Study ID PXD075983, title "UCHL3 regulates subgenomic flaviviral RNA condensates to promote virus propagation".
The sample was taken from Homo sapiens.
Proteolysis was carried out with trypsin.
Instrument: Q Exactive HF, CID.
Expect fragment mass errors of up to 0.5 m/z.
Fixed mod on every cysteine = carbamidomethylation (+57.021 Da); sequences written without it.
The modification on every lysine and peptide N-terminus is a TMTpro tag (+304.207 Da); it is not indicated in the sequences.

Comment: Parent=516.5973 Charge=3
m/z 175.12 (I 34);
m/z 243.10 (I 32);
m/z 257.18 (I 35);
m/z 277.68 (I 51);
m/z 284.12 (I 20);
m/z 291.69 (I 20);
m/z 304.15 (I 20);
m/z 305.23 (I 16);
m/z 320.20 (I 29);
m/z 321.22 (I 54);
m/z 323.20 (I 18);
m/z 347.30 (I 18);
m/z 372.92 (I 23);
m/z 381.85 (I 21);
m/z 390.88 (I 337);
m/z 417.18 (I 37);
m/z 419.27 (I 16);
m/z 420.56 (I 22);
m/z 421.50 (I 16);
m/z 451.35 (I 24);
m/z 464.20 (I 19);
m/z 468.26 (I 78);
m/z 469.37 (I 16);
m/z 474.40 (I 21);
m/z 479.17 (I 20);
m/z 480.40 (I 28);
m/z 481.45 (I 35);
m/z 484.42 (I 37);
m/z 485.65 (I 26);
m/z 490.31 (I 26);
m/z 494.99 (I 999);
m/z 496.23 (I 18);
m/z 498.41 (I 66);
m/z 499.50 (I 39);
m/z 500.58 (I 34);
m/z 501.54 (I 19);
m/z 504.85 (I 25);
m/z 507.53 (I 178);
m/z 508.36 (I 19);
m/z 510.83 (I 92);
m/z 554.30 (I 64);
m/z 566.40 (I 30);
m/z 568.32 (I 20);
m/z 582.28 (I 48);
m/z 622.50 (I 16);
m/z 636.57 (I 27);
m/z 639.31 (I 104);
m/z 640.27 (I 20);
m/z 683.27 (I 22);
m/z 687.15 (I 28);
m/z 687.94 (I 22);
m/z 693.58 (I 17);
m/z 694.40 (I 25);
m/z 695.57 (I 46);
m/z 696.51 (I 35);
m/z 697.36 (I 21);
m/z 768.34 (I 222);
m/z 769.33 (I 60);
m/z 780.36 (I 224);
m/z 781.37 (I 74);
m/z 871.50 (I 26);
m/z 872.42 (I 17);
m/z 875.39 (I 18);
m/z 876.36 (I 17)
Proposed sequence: YNGEPEHIER (confident)
Monoisotopic mass: 1546.7701 Da | Precursor mass error: +0.0 ppm | Share of listed intensity explained: 36% | Cleavages seen: 7 of 9 | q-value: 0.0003 | Protein match: Delta(14)-sterol reductase LBR (LBR, Q14739) | Location: 132-141 | Measured neutral mass: 1546.770 Da
Assigned peaks:
175.12 → y(1)
390.88 → y(6)^2
417.18 → y(3)
468.26 → b(1)
469.37 → b(1) M+1
510.83 → precursor-18^3
566.40 → b(7)^2
582.28 → b(2)
639.31 → b(3)
640.27 → b(3) M+1
683.27 → y(5)
768.34 → b(4)
769.33 → b(4) M+1
780.36 → y(6)
781.37 → y(6) M+1